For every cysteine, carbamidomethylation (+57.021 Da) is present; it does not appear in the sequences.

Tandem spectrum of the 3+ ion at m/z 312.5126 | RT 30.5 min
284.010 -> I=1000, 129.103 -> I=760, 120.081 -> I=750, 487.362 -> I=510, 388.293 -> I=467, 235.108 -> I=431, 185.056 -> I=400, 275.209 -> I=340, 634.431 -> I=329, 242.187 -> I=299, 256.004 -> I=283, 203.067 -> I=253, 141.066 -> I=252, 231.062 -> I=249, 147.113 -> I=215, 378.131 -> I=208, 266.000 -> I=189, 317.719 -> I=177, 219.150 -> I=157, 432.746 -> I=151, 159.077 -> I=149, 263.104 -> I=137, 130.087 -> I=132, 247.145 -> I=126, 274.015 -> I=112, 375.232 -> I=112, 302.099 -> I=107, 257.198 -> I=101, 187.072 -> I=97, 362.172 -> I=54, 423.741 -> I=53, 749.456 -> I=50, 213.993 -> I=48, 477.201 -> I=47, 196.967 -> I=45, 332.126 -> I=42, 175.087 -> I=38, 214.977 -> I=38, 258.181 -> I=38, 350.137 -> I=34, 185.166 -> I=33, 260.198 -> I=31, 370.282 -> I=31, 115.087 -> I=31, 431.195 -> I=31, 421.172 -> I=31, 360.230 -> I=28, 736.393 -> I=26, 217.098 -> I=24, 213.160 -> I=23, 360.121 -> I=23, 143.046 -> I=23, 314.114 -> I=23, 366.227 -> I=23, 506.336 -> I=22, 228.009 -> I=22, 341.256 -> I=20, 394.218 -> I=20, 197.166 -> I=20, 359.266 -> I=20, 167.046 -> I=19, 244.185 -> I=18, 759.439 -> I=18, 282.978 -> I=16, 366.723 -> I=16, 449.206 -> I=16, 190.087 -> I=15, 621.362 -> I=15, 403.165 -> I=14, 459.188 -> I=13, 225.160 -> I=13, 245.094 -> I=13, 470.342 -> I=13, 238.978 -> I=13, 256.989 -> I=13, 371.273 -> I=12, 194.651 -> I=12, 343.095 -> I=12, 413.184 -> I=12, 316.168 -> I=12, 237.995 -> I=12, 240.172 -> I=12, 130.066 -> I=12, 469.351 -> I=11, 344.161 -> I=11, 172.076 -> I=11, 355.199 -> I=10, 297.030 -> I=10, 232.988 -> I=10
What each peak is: 120.08 (immonium F), 129.10 (y1-H2O+), 130.09 (y1-NH3+), 147.11 (y1+), 159.08 (a2+), 187.07 (b2+), 194.65 (y3++), 244.19 (y4++), 257.20 (y2-H2O+), 258.18 (y2-NH3+), 275.21 (y2+), 302.10 (b3+), 317.72 (y5++), 341.26 (internal VLK), 360.23 (internal FVL), 362.17 (internal DFV), 366.23 (y6-H2O++), 366.72 (y6-NH3++), 370.28 (y3-H2O+), 375.23 (y6++), 378.13 (internal DDF), 388.29 (y3+), 423.74 (y7-H2O++), 432.75 (y7++), 469.35 (y4-H2O+), 477.20 (internal DDFV), 487.36 (y4+), 634.43 (y5+), 749.46 (y6+)
Possible identities:
1. ADDFVLKK: almost certain, 99%
Calculated mass: 934.5124 Da | Source protein: Lysine-specific demethylase 9 (RSBN1, Q5VWQ0) | Protein positions: 246-253 | Organism: Homo sapiens | Neutral mass: 934.516 Da | Order taken from the database: none

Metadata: The sample comes from Homo sapiens. Enzyme used for proteolysis: trypsin. The technique used to fragment the peptides was HCD.